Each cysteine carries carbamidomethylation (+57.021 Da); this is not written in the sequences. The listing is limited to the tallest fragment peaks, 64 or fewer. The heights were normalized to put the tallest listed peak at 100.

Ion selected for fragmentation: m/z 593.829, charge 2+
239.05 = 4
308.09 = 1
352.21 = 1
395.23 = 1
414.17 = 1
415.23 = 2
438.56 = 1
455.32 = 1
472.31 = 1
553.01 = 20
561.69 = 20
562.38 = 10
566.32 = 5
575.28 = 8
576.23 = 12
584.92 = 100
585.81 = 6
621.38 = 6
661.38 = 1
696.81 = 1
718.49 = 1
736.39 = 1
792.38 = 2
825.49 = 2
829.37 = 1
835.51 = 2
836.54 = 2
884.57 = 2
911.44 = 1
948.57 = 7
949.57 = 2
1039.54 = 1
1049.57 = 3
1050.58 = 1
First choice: HTIVDILTM(ox)K (firm, 99%)
Mods: oxidation on M9; Formula: C52H91N13O16S; Monoisotopic mass: 1185.6427 Da; Share of listed intensity explained: 57%; Source protein: Cytoskeleton-associated protein 2 (CKAP2, Q8WWK9); Protein's organism: Homo sapiens
Peak identities: 239.05 (b2+), 395.23 (y3+), 566.32 (b5+), 584.92 (precursor-H2O++), 621.38 (y5+), 835.51 (y7+), 948.57 (y8+), 949.57 (y8+ isotope), 1049.57 (y9+), 1050.58 (y9+ isotope)

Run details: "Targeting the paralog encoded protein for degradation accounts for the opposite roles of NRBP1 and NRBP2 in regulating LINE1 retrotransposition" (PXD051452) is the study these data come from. Taxonomy: Homo sapiens. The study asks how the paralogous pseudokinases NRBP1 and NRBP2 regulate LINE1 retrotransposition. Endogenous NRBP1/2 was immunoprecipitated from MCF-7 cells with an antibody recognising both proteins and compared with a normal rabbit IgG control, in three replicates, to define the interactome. Conditions of this sample: strain: MCF-7; material: cells; extract: immunoprecipitate, in-gel trypsin digest. The protein sample was treated with trypsin for digestion. Low-resolution MS/MS; allow 0.5 m/z on fragment masses.